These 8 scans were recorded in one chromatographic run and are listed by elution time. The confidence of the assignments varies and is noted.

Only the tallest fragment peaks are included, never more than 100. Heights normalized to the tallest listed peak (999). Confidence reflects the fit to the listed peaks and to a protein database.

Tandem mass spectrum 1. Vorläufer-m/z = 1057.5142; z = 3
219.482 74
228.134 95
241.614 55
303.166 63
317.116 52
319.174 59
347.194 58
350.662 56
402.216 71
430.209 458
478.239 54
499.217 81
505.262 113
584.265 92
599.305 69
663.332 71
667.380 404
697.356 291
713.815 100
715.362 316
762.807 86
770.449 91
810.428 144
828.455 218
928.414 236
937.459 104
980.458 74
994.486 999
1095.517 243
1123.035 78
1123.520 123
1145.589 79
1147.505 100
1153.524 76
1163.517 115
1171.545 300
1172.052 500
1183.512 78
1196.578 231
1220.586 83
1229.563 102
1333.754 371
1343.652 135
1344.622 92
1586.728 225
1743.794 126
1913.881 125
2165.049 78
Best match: LGGSAESLIPGFQPTQ(+0.98)GDAFTTPSFSAGTAEK, 60%; alternatively LGGSAESLIPGFQPTQGDAFTTPSFSAGTAEK as its M+1 isotope, 20%; alternatively LGGSAESLIPGFQ(+0.98)PTQGDAFTTPSFSAGTAEK, 5%
From protein: AP2-associated protein kinase 1 (Aak1, Q3UHJ0)
Neutral mass: 3169.521 Da
Peaks accounted for (best match): 347.194 is y3 | 505.262 is y5 | 663.332 is y7 | 994.486 is y10 | 1196.578 is y12 | 1343.652 is y13 | 1586.728 is y16 | 1913.881 is y19 | 1123.520 is y22(2+) | 1172.052 is y23(2+) | 228.134 is b3 | 715.362 is b8 | 828.455 is b9 | 584.265 is b7-H2O | 697.356 is b8-H2O | 810.428 is b9-H2O | 430.209 is internal PGFQ

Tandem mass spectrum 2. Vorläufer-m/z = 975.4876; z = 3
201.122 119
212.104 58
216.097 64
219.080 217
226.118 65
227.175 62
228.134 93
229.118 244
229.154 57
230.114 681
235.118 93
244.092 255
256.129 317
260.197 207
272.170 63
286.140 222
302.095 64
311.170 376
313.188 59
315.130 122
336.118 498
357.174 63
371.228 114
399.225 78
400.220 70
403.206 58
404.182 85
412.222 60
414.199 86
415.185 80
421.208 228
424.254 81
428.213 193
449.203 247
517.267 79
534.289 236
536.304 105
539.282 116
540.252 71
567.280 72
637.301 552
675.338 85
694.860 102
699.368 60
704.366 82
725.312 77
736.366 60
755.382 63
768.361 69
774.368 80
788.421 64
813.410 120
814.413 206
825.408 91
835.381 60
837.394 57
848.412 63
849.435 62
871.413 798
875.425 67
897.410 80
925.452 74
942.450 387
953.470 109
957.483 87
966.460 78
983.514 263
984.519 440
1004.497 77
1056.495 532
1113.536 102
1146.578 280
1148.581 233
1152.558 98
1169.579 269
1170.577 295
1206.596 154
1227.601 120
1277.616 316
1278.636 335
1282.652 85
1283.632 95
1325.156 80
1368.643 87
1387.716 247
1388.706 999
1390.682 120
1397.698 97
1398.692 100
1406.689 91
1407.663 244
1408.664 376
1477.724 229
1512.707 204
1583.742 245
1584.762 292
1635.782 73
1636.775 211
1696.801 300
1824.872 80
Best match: ATTPVNIDSQAQLADDILNAPHPDMFK as its M+2 isotope, 95%
PTMs: none
Calculated mass: 2921.4229 Da
Bond coverage: 14 of 26
From protein: Regulator of G-protein signaling 12 (Rgs12, Q8CGE9)
Neutral mass: 2923.441 Da (M+2 peak)
Peaks accounted for: 540.252 is y4 | 637.301 is y5 | 774.368 is y6 | 871.413 is y7 | 942.450 is y8 | 1056.495 is y9 | 1169.579 is y10 | 1282.652 is y11 | 1397.698 is y12 | 1512.707 is y13 | 1583.742 is y14 | 1824.872 is y16 | 1113.536 is y20(2+) | 1325.156 is y24(2+) | 1152.558 is y10-NH3 | 256.129 is b3-H2O | 567.280 is b6-NH3 | 311.170 is internal PVN | 313.188 is internal AQL | 399.225 is internal TTPV | 403.206 is internal APHP | 412.222 is internal TPVN | 415.185 is internal LADD | 424.254 is internal PVNI | 428.213 is internal QLAD | 539.282 is internal PVNID | 725.312 is internal PHPDMF | 1170.577 is y10 M+1 | 1398.692 is y12 M+1

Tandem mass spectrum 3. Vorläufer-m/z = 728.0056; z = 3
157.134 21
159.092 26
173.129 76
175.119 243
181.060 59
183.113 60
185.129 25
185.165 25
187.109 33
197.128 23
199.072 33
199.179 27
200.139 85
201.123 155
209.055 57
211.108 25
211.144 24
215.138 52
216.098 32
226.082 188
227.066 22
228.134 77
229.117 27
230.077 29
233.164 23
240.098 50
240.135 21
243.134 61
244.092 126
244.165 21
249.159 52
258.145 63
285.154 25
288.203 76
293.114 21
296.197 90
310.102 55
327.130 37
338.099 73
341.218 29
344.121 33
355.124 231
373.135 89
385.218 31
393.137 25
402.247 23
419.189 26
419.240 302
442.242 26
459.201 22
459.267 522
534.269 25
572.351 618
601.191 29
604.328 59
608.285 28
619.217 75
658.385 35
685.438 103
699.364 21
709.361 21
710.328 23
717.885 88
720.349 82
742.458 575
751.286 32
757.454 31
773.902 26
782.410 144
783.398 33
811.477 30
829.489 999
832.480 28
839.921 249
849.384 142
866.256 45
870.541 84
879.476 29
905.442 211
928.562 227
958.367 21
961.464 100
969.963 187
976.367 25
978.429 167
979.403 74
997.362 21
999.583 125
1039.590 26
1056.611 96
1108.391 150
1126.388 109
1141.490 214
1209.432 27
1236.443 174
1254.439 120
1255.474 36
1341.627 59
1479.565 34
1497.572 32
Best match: ENEMDENLEQVSGIIGNLR, carrying a sodium ion in place of a proton (+21.982 Da) at an undetermined site, 90%
From protein: Synaptosomal-associated protein 25 (Snap25, P60879)
Neutral mass: 2180.995 Da
Peaks accounted for: 175.119 is y1 | 288.203 is y2 | 402.247 is y3 | 459.267 is y4 | 572.351 is y5 | 685.438 is y6 | 742.458 is y7 | 829.489 is y8 | 928.562 is y9 | 1056.611 is y10 | 604.328 is y11(2+) | 717.885 is y13(2+) | 782.410 is y14(2+) | 839.921 is y15(2+) | 905.442 is y16(2+) | 969.963 is y17(2+) | 244.092 is b2 | 373.135 is b3 | 1126.388 is b9 | 1254.439 is b10 | 1497.572 is b13 | 385.218 is y3-NH3 | 442.242 is y4-NH3 | 811.477 is y8-H2O | 1039.590 is y10-NH3 | 773.902 is y14-NH3(2+) | 226.082 is b2-H2O | 227.066 is b2-NH3 | 355.124 is b3-H2O | 601.191 is b5-H2O | 1108.391 is b9-H2O | 1236.443 is b10-H2O | 1479.565 is b13-H2O | 216.098 is a2 | 187.109 is internal VS | 200.139 is internal NL-CO | 228.134 is internal NL | 240.135 is internal SGI-H2O | 258.145 is internal SGI | 285.154 is internal IGN | 341.218 is internal GIIG

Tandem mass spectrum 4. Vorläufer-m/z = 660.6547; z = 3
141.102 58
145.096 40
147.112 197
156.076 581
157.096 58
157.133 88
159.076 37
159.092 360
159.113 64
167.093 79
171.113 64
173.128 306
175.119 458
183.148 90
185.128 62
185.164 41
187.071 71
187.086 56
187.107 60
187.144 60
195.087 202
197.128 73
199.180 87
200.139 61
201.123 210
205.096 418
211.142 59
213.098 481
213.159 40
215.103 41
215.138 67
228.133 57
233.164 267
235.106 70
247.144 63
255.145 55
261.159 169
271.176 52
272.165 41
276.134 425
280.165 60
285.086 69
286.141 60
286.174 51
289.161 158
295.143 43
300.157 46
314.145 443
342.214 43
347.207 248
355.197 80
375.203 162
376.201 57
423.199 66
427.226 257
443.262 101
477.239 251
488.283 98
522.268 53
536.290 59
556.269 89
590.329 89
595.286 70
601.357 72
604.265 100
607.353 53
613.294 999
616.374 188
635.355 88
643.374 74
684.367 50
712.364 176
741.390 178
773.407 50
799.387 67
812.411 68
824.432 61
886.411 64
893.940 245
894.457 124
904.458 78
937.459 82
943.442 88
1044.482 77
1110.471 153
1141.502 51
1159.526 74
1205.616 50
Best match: FGAVFLWDTGSSVGEITGH, 99%
PTMs: none
Calculated mass: 1978.9425 Da
Bond coverage: 17 of 18
From protein: WD repeat-containing protein 1 (Wdr1, O88342)
Neutral mass: 1978.942 Da
Peaks accounted for: 156.076 is y1 | 213.098 is y2 | 314.145 is y3 | 427.226 is y4 | 556.269 is y5 | 613.294 is y6 | 712.364 is y7 | 799.387 is y8 | 886.411 is y9 | 943.442 is y10 | 1044.482 is y11 | 1159.526 is y12 | 205.096 is b2 | 276.134 is b3 | 375.203 is b4 | 522.268 is b5 | 635.355 is b6 | 195.087 is y2-H2O | 595.286 is y6-H2O | 1141.502 is y12-H2O | 187.086 is b2-H2O | 347.207 is a4 | 157.096 is internal VG | 159.076 is internal TG | 159.113 is internal SV-CO | 171.113 is internal AV | 187.071 is internal GE | 187.107 is internal SV | 187.144 is internal IT-CO | 197.128 is internal IT-H2O | 215.138 is internal IT | 228.133 is internal GAV | 233.164 is internal FL-CO | 247.144 is internal VF | 261.159 is internal FL | 286.141 is internal VGE | 300.157 is internal GEI | 159.092 is imm(W)

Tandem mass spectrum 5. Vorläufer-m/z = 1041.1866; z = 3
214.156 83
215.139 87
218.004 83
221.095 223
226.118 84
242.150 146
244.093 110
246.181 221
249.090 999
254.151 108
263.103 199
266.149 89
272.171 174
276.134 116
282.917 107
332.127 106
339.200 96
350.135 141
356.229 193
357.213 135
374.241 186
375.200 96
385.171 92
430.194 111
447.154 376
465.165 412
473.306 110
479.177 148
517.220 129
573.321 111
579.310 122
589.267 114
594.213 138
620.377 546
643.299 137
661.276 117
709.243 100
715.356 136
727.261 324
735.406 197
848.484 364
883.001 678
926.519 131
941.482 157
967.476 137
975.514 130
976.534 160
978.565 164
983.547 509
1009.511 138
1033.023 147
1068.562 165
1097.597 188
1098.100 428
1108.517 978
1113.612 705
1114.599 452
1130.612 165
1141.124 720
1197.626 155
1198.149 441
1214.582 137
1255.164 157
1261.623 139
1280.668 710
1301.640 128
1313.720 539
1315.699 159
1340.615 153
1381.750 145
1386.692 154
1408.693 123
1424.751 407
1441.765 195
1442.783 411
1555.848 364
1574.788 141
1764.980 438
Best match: M(+15.99)TTDFDLSLDNSPLLQSIHQLDFVQVK as its M+1 isotope, 75%
Neutral mass: 3120.538 Da (M+1 peak)
Peaks accounted for: 246.181 is y2 | 374.241 is y3 | 473.306 is y4 | 620.377 is y5 | 735.406 is y6 | 848.484 is y7 | 976.534 is y8 | 1113.612 is y9 | 1313.720 is y11 | 1441.765 is y12 | 1764.980 is y15 | 883.001 is y15(2+) | 926.519 is y16(2+) | 983.547 is y17(2+) | 1097.597 is y19(2+) | 1141.124 is y20(2+) | 1255.164 is y22(2+) | 249.090 is b2 | 350.135 is b3 | 465.165 is b4 | 727.261 is b6 | 356.229 is y3-H2O | 357.213 is y3-NH3 | 1424.751 is y12-NH3 | 332.127 is b3-H2O | 447.154 is b4-H2O | 594.213 is b5-H2O | 709.243 is b6-H2O | 221.095 is a2 | 214.156 is internal LQ-CO | 242.150 is internal LQ | 263.103 is internal DF | 375.200 is internal FVQ | 430.194 is internal SLDN | 479.177 is internal TDFD | 1098.100 is y19(2+) M+1

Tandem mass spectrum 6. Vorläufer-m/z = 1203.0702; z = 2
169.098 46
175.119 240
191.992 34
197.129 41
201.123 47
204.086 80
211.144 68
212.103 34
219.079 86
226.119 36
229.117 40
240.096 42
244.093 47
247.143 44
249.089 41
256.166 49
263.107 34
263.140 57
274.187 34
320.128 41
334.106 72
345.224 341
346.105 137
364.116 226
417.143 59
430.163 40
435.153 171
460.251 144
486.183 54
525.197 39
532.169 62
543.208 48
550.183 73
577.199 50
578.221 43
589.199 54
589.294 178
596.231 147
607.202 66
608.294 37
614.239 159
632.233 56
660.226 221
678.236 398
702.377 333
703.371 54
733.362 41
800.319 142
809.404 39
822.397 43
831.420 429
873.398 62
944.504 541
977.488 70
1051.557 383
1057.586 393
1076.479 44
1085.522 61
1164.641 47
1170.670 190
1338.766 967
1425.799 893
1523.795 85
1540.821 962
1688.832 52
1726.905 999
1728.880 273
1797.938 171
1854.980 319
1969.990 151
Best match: DTM(+15.99)ADGAWDSPALLLELEDAVR as its M+1 isotope, 99%
PTMs: oxidation on M3
Calculated mass: 2403.1264 Da
Bond coverage: 18 of 21
From protein: Neuronal pentraxin receptor (Nptxr, Q99J85)
Neutral mass: 2404.126 Da (M+1 peak)
Peaks accounted for: 175.119 is y1 | 274.187 is y2 | 345.224 is y3 | 460.251 is y4 | 589.294 is y5 | 702.377 is y6 | 831.420 is y7 | 944.504 is y8 | 1057.586 is y9 | 1170.670 is y10 | 1338.766 is y12 | 1425.799 is y13 | 1540.821 is y14 | 1726.905 is y15 | 1797.938 is y16 | 1969.990 is y18 | 364.116 is b3 | 435.153 is b4 | 550.183 is b5 | 607.202 is b6 | 678.236 is b7 | 1523.795 is y14-NH3 | 1085.522 is y20-H2O(2+) | 346.105 is b3-H2O | 417.143 is b4-H2O | 486.183 is b5-CH4SO | 532.169 is b5-H2O | 543.208 is b6-CH4SO | 614.239 is b7-CH4SO | 660.226 is b7-H2O | 800.319 is b8-CH4SO | 169.098 is internal PA | 219.079 is internal M(+15.99)A | 244.093 is internal ADG | 249.089 is internal TM(+15.99) | 320.128 is internal TM(+15.99)A | 334.106 is internal M(+15.99)AD

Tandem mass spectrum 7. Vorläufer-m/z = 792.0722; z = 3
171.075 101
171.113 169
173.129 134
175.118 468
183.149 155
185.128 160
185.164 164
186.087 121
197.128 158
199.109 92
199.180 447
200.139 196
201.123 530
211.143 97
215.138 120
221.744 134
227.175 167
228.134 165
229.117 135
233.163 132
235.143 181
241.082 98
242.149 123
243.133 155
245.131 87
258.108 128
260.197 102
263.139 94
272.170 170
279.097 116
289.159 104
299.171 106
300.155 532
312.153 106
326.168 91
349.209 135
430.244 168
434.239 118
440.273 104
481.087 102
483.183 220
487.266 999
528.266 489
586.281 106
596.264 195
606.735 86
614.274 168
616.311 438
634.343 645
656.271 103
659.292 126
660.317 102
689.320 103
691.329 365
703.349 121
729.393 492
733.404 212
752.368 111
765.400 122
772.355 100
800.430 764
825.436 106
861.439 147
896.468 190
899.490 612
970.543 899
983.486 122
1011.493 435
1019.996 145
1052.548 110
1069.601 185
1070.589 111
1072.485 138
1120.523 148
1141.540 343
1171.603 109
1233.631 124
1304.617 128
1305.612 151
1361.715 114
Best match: EEGQGLPSTLEYVAVALEGPWK as its M+1 isotope, 99%
PTMs: none
Calculated mass: 2372.1900 Da
Bond coverage: 11 of 21
From protein: NAC-alpha domain-containing protein 1 (Nacad, Q5SWP3)
Neutral mass: 2373.195 Da (M+1 peak)
Peaks accounted for: 430.244 is y3 | 487.266 is y4 | 616.311 is y5 | 729.393 is y6 | 800.430 is y7 | 899.490 is y8 | 970.543 is y9 | 1069.601 is y10 | 1361.715 is y12 | 614.274 is b6 | 1141.540 is b11 | 1304.617 is b12 | 241.082 is b2-H2O | 483.183 is b5-H2O | 596.264 is b6-H2O | 586.281 is a6 | 242.149 is internal AVA | 299.171 is internal QGL | 300.155 is internal LEG | 528.266 is internal PSTLE | 691.329 is internal PSTLEY | 1305.612 is b12 M+1

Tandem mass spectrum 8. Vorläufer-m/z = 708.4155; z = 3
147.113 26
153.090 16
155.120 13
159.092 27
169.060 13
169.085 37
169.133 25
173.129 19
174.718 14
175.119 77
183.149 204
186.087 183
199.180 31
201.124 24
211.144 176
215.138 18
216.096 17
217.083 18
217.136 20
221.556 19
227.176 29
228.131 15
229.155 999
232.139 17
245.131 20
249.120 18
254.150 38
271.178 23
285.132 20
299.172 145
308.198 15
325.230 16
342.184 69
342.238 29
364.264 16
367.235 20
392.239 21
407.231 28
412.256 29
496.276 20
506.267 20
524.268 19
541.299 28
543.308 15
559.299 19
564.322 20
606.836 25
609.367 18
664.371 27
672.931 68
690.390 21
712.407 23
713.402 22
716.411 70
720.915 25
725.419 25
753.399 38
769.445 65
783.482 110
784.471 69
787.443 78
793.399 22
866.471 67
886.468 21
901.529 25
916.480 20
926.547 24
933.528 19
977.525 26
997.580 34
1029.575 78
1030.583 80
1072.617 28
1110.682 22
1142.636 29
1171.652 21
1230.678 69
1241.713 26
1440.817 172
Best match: ANLLEIAPHLSAPLPIMLPL, 99%
PTMs: none
Calculated mass: 2122.2224 Da
Bond coverage: 12 of 19
From protein: Glycerol-3-phosphate dehydrogenase, mitochondrial (Gpd2, Q64521)
Neutral mass: 2122.225 Da
Peaks accounted for: 229.155 is y2 | 342.238 is y3 | 186.087 is b2 | 299.172 is b3 | 412.256 is b4 | 541.299 is b5 | 725.419 is b7 | 1072.617 is b10 | 1230.678 is b12 | 664.371 is b13(2+) | 1440.817 is b14 | 720.915 is b14(2+) | 769.445 is b15(2+) | 211.144 is y2-H2O | 169.060 is b2-NH3 | 524.268 is b5-NH3 | 606.836 is b12-H2O(2+) | 712.407 is b14-NH3(2+) | 271.178 is a3 | 173.129 is internal LS-CO | 199.180 is internal LL-CO | 201.124 is internal LS | 217.136 is internal IM-CO | 227.176 is internal LL | 245.131 is internal IM | 308.198 is internal PLP | 342.184 is internal PIM

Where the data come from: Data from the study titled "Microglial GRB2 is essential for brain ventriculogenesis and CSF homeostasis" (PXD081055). The sample material stems from Mus musculus. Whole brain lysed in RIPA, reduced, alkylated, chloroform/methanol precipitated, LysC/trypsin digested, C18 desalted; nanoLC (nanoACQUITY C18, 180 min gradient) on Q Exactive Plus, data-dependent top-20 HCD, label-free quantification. Recorded for this sample: material: whole brain; genotype: wild type (Grb2 fl/fl control). Proteolysis was carried out with trypsin. Mass spectrometer: Q Exactive Plus. Fragmentation method: HCD.